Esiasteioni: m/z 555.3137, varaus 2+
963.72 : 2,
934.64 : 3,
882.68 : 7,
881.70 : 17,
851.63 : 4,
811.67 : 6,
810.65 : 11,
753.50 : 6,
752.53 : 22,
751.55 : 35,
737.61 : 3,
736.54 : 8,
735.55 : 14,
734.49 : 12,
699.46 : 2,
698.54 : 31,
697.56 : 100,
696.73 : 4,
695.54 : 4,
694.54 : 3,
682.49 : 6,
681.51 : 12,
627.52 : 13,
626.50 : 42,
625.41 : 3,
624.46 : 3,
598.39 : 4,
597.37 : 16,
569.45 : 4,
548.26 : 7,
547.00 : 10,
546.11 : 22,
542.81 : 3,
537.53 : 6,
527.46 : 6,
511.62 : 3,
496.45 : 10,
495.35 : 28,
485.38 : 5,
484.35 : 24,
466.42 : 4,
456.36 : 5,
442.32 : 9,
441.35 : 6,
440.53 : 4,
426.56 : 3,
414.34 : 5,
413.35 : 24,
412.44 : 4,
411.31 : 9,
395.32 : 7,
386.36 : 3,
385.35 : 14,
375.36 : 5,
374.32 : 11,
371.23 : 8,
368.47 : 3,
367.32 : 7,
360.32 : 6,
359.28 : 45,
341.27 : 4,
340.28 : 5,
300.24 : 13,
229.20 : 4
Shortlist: {"LDAIAAPVPDK": "99%"}
Elemental formula: C50H84N12O16 | Monoisotopic mass: 1108.6128 Da | Precursor error: +0.0 ppm | Cleavages seen: 6 of 10 | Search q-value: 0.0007 | Protein: ATP synthase CF1 epsilon chain (atpE, C7B2G0) | Organism: Selaginella moellendorffii | Residues the ladder does not order: L1-D2, A6-V8, P9-D10
Peak labels: 697.56 = y_7 | 359.28 = y_3 | 626.50 = y_6 | 751.55 = b_8 | 698.54 = y_7 iso1 | 484.35 = b_5 | 413.35 = b_4 | 752.53 = b_8 iso1 | 881.70 = y_9 | 385.35 = a_4 | 300.24 = b_3 | 627.52 = y_6 iso1 | 810.65 = y_8 | 395.32 = b_4-H2O | 882.68 = y_9 iso1 | 527.46 = a_6 | 360.32 = y_3 iso1 | 811.67 = y_8 iso1 | 456.36 = a_5 | 414.34 = b_4 iso1 | 485.38 = b_5 iso1 | 229.20 = b_2 | 466.42 = b_5-H2O | 624.46 = a_7 | 963.72 = b_10

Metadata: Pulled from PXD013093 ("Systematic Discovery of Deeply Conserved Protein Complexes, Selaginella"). organism=Selaginella moellendorffii. Sample conditions: run type: fraction series; material: green tissue; extract: native protein extract, size exclusion chromatography; fraction: SEC fraction 12. Proteolytic enzyme: trypsin. Spectra from Orbitrap Fusion Lumos. Fragment m/z values are accurate only to about 0.5.